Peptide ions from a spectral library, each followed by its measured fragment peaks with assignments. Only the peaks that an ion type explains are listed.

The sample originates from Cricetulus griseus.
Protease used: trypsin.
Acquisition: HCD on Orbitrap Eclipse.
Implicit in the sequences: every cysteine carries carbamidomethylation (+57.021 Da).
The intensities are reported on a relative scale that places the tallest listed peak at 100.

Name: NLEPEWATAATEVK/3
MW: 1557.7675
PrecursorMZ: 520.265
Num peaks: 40
145.097 15 int AT-CO
147.113 14 y1
155.082 8 int AT-H2O
159.092 47 immonium W
173.092 16 int AT
199.108 15 int EP-CO
200.140 78 a2
209.093 7 int EP-H2O
211.108 12 b2-NH3
215.140 11 int LE-CO
226.119 6 int ATA-H2O
227.103 28 int EP
228.135 56 b2
243.135 8 int LE
244.130 8 int ATA
246.182 27 y2
284.125 6 int ATE-H2O
302.135 6 int ATE
357.178 42 b3
360.201 8 y7 2+
375.225 7 y3
413.183 23 int PEW
476.272 31 y4
479.754 6 y9-H2O 2+
484.220 9 int PEWA
529.300 6 y5-H2O
547.310 76 y5
583.274 13 b5
592.802 33 y11-H2O 2+
601.808 7 y11 2+
618.347 73 y6
701.384 8 y7-H2O
719.394 100 y7
769.352 21 b6
772.420 32 y8-H2O
790.432 35 y8
840.390 12 b7
958.500 26 y9-H2O
976.511 13 y9
1087.543 9 y10-H2O
Posterior probability: 99%

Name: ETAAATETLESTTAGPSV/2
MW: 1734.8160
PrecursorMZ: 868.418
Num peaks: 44
155.082 18 int GP
157.097 8 int PS-CO
167.082 4 int PS-H2O
173.092 4 int TA
185.092 22 int PS
187.108 16 y2-H2O
205.119 15 y2
213.087 7 b2-H2O
224.103 6 int GPS-H2O
226.119 5 int AGP
231.098 5 b2
242.114 23 int GPS
244.130 6 int TAA
284.125 15 b3-H2O
284.161 7 y3-H2O
302.136 10 b3
302.172 100 y3
313.151 5 int AGPS
315.167 5 int TAAA
327.167 7 int TAGP
341.183 20 y4-H2O
355.162 18 b4-H2O
359.193 71 y4
373.173 11 b4
412.220 6 y5-H2O
426.199 15 b5-H2O
430.231 22 y5
444.210 11 b5
527.248 16 b6-H2O
531.279 16 y6
545.259 7 b6
632.327 6 y7
656.290 11 b7-H2O
674.300 5 b7
719.359 10 y8
757.338 14 b8-H2O
775.349 7 b8
848.401 7 y9
870.421 15 b9-H2O
888.433 8 b9
999.466 10 b10-H2O
1017.475 10 b10
1086.498 5 b11-H2O
1104.508 4 b11
Posterior probability: 99%

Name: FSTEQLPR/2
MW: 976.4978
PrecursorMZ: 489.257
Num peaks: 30
101.071 3 immonium Q
120.081 100 immonium F
171.077 2 int ST-H2O
175.119 9 y1
189.087 2 int ST
203.103 7 int TE-CO
207.113 46 a2
213.087 7 int TE-H2O
217.097 9 b2-H2O
231.098 8 int TE
235.108 20 b2
255.146 7 y2-NH3
272.172 36 y2
318.146 10 b3-H2O
341.146 3 int TEQ-H2O
359.157 4 int TEQ
363.201 21 y6-H2O 2+
372.207 5 y6 2+
385.257 23 y3
406.717 3 y7-H2O 2+
480.251 3 prec-H2O 2+
495.305 3 y4-H2O
496.289 5 y4-NH3
513.315 52 y4
624.348 4 y5-H2O
642.358 42 y5
725.395 3 y6-H2O
743.405 91 y6
812.426 7 y7-H2O
830.437 65 y7
Posterior probability: 99%

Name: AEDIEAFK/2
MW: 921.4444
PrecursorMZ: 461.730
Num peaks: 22
102.055 23 immonium E
120.081 34 immonium F
129.102 24 y1-H2O
130.086 11 y1-NH3
147.113 26 y1
173.092 97 a2
201.087 48 b2
227.067 5 int ED-H2O
245.077 5 int ED
276.171 4 y2-H2O
294.182 33 y2
316.115 18 b3
340.151 4 int EDI-H2O
358.162 16 int EDI
365.219 27 y3
429.199 21 b4
476.251 8 y4-H2O
494.262 26 y4
607.346 21 y5
722.372 100 y6
833.405 9 y7-H2O
851.415 18 y7
Posterior probability: 99%